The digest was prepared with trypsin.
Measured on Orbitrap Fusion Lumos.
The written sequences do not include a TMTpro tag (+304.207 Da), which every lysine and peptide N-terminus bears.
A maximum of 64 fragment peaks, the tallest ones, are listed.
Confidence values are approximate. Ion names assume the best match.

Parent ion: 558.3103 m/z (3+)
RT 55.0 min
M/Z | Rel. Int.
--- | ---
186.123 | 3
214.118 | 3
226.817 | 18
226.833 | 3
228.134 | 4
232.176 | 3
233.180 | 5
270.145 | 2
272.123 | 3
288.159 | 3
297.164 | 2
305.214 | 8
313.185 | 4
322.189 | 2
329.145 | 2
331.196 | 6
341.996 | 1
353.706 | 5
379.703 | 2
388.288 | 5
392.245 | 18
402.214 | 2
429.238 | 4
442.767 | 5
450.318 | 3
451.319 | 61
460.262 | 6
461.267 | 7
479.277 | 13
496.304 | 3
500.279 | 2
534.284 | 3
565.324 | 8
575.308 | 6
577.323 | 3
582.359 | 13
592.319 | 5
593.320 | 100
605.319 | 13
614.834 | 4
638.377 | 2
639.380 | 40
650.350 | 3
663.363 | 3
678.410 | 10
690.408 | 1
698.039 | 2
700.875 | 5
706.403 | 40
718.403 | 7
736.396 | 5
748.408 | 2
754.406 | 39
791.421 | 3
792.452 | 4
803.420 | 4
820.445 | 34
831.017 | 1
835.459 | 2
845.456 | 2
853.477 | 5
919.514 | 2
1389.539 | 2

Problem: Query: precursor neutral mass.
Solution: 1671.909 Da, calculated as (m/z − 1.00728) × 3.

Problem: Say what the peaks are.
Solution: internal NV-CO at 186.123; internal NV at 214.118; internal NL at 228.134; internal VDG at 272.123; whole tag at 305.214; internal NVD at 329.145; b1 at 392.245; y1 at 451.319; b2-H2O at 461.267; b2 at 479.277; a3 at 565.324; b3-H2O at 575.308; y2 at 582.359; b3 at 593.320; y3 at 639.380; a4 at 678.410; b4 at 706.403; y4-H2O at 736.396; y4 at 754.406; a5 at 792.452; b5-NH3 at 803.420; b5 at 820.445; y5-H2O at 835.459; y5 at 853.477; b6 at 919.514

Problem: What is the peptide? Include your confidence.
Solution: SSNLNVDGMK 0.99